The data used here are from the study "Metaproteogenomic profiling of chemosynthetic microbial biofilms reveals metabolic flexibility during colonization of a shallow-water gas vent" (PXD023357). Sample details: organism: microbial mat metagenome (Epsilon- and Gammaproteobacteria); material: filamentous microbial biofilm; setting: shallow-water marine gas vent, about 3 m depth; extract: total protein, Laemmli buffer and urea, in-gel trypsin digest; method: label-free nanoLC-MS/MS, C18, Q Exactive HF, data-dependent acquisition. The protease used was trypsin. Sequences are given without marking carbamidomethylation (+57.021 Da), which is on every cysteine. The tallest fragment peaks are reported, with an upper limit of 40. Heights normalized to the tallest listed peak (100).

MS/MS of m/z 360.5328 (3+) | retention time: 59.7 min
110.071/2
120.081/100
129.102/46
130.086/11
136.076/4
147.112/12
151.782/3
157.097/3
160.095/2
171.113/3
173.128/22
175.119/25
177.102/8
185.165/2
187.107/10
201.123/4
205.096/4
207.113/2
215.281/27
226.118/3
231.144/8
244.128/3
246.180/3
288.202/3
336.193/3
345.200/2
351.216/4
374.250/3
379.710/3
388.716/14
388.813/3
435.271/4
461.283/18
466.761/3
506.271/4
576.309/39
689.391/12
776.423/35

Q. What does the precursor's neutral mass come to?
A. M = (m/z − 1.00728) × 3 = 1078.577 Da.

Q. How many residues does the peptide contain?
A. The peptide has 10 residues.

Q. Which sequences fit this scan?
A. FGVSLDSAKR
ID confidence: 99%

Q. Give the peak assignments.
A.
120.081	immonium F
129.102	int. GV-CO
157.097	int. GV
173.128	int. SL-CO
175.119	y(1)
177.102	a(2)
187.107	int. VS
201.123	int. SL
205.096	b(2)
226.118	int. GVS-H2O
231.144	y(4)^2
244.128	int. GVS
336.193	y(6)-H2O^2
345.200	y(6)^2
374.250	y(3)
379.710	y(7)-H2O^2
388.716	y(7)^2
461.283	y(4)
466.761	y(9)^2
576.309	y(5)
689.391	y(6)
776.423	y(7)

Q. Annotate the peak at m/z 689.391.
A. The m/z 689.391 peak is y(6), meaning the last 6 residues (LDSAKR), charge 1+.

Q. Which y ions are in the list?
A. y1, y3, y4, y5, y6, y7 and y9.

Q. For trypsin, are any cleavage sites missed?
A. Uncut after K9; total 1.